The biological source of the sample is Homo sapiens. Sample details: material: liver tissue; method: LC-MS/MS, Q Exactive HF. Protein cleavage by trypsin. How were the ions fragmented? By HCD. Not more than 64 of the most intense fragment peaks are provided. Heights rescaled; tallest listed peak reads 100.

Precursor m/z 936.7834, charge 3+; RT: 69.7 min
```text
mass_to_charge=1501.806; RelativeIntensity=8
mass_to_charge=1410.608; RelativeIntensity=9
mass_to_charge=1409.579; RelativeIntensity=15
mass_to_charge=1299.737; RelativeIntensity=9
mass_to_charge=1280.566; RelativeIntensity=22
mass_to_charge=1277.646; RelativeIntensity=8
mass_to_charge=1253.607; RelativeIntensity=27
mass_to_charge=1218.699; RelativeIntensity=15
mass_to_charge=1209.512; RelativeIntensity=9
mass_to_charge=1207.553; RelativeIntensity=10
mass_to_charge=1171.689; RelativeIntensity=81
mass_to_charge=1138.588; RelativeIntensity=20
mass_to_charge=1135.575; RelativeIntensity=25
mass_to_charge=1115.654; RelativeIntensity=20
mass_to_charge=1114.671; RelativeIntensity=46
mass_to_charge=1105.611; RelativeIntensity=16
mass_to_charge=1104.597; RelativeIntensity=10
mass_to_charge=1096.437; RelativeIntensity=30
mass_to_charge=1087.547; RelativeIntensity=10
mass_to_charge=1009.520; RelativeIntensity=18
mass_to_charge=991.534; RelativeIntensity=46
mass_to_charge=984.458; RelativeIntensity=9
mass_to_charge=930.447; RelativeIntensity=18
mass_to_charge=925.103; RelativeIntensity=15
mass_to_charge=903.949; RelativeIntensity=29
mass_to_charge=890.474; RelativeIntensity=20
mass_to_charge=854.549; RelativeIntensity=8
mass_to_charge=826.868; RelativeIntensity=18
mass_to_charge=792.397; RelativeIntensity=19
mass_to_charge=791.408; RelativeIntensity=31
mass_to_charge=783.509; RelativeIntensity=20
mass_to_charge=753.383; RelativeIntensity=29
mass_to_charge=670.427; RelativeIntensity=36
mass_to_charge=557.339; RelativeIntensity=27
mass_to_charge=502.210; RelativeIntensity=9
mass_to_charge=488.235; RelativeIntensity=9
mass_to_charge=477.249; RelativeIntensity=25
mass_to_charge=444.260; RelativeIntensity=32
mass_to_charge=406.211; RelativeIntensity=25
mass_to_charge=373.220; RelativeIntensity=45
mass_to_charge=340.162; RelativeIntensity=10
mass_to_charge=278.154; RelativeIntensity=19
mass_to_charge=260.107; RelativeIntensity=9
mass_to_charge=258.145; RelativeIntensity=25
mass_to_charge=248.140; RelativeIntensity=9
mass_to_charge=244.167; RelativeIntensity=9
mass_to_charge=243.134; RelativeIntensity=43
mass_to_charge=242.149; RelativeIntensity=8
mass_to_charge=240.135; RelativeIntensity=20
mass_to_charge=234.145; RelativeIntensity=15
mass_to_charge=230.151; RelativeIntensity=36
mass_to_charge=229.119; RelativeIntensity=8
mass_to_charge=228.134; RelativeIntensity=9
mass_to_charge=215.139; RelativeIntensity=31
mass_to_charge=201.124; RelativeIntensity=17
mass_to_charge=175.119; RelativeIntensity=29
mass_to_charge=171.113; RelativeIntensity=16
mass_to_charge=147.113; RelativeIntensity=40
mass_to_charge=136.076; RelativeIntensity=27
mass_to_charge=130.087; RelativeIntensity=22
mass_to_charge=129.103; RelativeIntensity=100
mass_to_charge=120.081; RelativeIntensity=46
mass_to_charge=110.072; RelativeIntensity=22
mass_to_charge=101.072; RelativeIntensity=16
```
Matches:
  QFDQDHNLDLAEKDFTVNTVAGAMK picked at isotope +1 [very likely]
Calculated monoisotopic mass: 2806.3232 Da
Measured neutral mass: 2807.328 Da (M+1 peak)
Residues whose order the peaks leave open: Q1-D5, H6-K13, N18-V20, G22-A23
Peak labels:
```text
mass_to_charge=1501.806; RelativeIntensity=8; id=unassigned
mass_to_charge=1410.608; RelativeIntensity=9; id=unassigned
mass_to_charge=1409.579; RelativeIntensity=15; id=b12-17
mass_to_charge=1299.737; RelativeIntensity=9; id=unassigned
mass_to_charge=1280.566; RelativeIntensity=22; id=b11-17
mass_to_charge=1277.646; RelativeIntensity=8; id=unassigned
mass_to_charge=1253.607; RelativeIntensity=27; id=y12
mass_to_charge=1218.699; RelativeIntensity=15; id=unassigned
mass_to_charge=1209.512; RelativeIntensity=9; id=b10-17
mass_to_charge=1207.553; RelativeIntensity=10; id=unassigned
mass_to_charge=1171.689; RelativeIntensity=81; id=unassigned
mass_to_charge=1138.588; RelativeIntensity=20; id=y11
mass_to_charge=1135.575; RelativeIntensity=25; id=unassigned
mass_to_charge=1115.654; RelativeIntensity=20; id=unassigned
mass_to_charge=1114.671; RelativeIntensity=46; id=unassigned
mass_to_charge=1105.611; RelativeIntensity=16; id=unassigned
mass_to_charge=1104.597; RelativeIntensity=10; id=unassigned
mass_to_charge=1096.437; RelativeIntensity=30; id=b9-17
mass_to_charge=1087.547; RelativeIntensity=10; id=y20^2
mass_to_charge=1009.520; RelativeIntensity=18; id=unassigned
mass_to_charge=991.534; RelativeIntensity=46; id=y10
mass_to_charge=984.458; RelativeIntensity=9; id=unassigned
mass_to_charge=930.447; RelativeIntensity=18; id=parent-18^3
mass_to_charge=925.103; RelativeIntensity=15; id=unassigned
mass_to_charge=903.949; RelativeIntensity=29; id=unassigned
mass_to_charge=890.474; RelativeIntensity=20; id=y9
mass_to_charge=854.549; RelativeIntensity=8; id=unassigned
mass_to_charge=826.868; RelativeIntensity=18; id=b14-17^2
mass_to_charge=792.397; RelativeIntensity=19; id=unassigned
mass_to_charge=791.408; RelativeIntensity=31; id=y8
mass_to_charge=783.509; RelativeIntensity=20; id=unassigned
mass_to_charge=753.383; RelativeIntensity=29; id=unassigned
mass_to_charge=670.427; RelativeIntensity=36; id=unassigned
mass_to_charge=557.339; RelativeIntensity=27; id=unassigned
mass_to_charge=502.210; RelativeIntensity=9; id=unassigned
mass_to_charge=488.235; RelativeIntensity=9; id=unassigned
mass_to_charge=477.249; RelativeIntensity=25; id=y5
mass_to_charge=444.260; RelativeIntensity=32; id=unassigned
mass_to_charge=406.211; RelativeIntensity=25; id=y4
mass_to_charge=373.220; RelativeIntensity=45; id=unassigned
mass_to_charge=340.162; RelativeIntensity=10; id=unassigned
mass_to_charge=278.154; RelativeIntensity=19; id=y2
mass_to_charge=260.107; RelativeIntensity=9; id=internal GAM
mass_to_charge=258.145; RelativeIntensity=25; id=unassigned
mass_to_charge=248.140; RelativeIntensity=9; id=a2
mass_to_charge=244.167; RelativeIntensity=9; id=unassigned
mass_to_charge=243.134; RelativeIntensity=43; id=unassigned
mass_to_charge=242.149; RelativeIntensity=8; id=unassigned
mass_to_charge=240.135; RelativeIntensity=20; id=unassigned
mass_to_charge=234.145; RelativeIntensity=15; id=unassigned
mass_to_charge=230.151; RelativeIntensity=36; id=unassigned
mass_to_charge=229.119; RelativeIntensity=8; id=unassigned
mass_to_charge=228.134; RelativeIntensity=9; id=internal VAG
mass_to_charge=215.139; RelativeIntensity=31; id=unassigned
mass_to_charge=201.124; RelativeIntensity=17; id=unassigned
mass_to_charge=175.119; RelativeIntensity=29; id=unassigned
mass_to_charge=171.113; RelativeIntensity=16; id=unassigned
mass_to_charge=147.113; RelativeIntensity=40; id=y1
mass_to_charge=136.076; RelativeIntensity=27; id=unassigned
mass_to_charge=130.087; RelativeIntensity=22; id=y1-17
mass_to_charge=129.103; RelativeIntensity=100; id=y1-18
mass_to_charge=120.081; RelativeIntensity=46; id=imm. F
mass_to_charge=110.072; RelativeIntensity=22; id=imm. H
mass_to_charge=101.072; RelativeIntensity=16; id=a1
```